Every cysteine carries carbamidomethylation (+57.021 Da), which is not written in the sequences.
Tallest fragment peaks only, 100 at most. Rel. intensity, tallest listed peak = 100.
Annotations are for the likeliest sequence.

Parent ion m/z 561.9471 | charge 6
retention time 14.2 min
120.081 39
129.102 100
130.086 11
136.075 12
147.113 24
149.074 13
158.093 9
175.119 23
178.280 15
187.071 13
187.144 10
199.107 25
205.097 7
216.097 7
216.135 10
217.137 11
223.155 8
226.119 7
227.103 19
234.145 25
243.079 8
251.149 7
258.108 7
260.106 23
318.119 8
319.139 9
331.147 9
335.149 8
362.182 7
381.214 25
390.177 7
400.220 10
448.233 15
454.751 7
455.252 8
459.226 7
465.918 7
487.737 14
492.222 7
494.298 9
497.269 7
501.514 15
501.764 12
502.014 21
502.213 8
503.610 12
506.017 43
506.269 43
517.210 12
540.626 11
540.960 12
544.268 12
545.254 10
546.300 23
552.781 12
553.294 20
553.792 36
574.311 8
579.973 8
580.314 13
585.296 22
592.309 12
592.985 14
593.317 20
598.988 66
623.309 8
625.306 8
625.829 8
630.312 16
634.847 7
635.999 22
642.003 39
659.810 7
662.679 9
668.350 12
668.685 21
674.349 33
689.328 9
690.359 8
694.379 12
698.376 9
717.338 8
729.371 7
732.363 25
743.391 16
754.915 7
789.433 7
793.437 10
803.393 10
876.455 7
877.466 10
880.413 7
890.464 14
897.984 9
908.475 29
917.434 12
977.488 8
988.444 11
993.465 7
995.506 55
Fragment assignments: 175.119 is y1 +R; 789.433 is y6; 698.376 is y11^2; 465.918 is y11^3; 754.915 is y12^2 +L; 503.610 is y12^3; 546.300 is y13^3 +Q; 579.973 is y14^3 +T; 897.984 is y15^2 +G; 598.988 is y15^3; 642.003 is y16^3 +E; 674.349 is y17^3 +P; 260.106 is b2 +MQ; 331.147 is b3 +A; 517.210 is b5 +GE; 158.093 is y1-17; 574.311 is y4-17; 625.829 is y10-17^2; 243.079 is b2-17; 258.108 is int AGE; 400.220 is int KDGV; 136.075 is immonium Y
Candidates:
- MQAGEIGEMKDGVPEGTQLQAHRNPTYRPR	very likely
Elemental formula: C141H228N46O46S2; Mass error: +1.0 ppm; Share of listed intensity explained: 23%; Protein match: Y-box-binding protein 3 (Ybx3, Q9JKB3); Protein's organism: Mus musculus; Residues the ladder does not order: M1-Q2, G4-E5, I6-V13, Q20-N24, P25-P29

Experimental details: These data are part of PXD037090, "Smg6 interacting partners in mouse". The origin of the sample is Mus musculus. The study asks how the NMD endonuclease SMG6 acts in male germ cells and whether it links to the chromatoid body and the piRNA pathway. Testis lysates from adult mice were immunoprecipitated with anti-SMG6, anti-SMG7 or rabbit IgG control, and the bound proteins were identified by mass spectrometry. Recorded for this sample: material: chromatoid body from testis; genotype: Smg6 germ-cell conditional knockout (Ngn3-Cre); extract: DDX4 immunoprecipitation (chromatoid body isolation). The protease used was trypsin. The instrument was LTQ Orbitrap Elite, and the fragmentation method was HCD.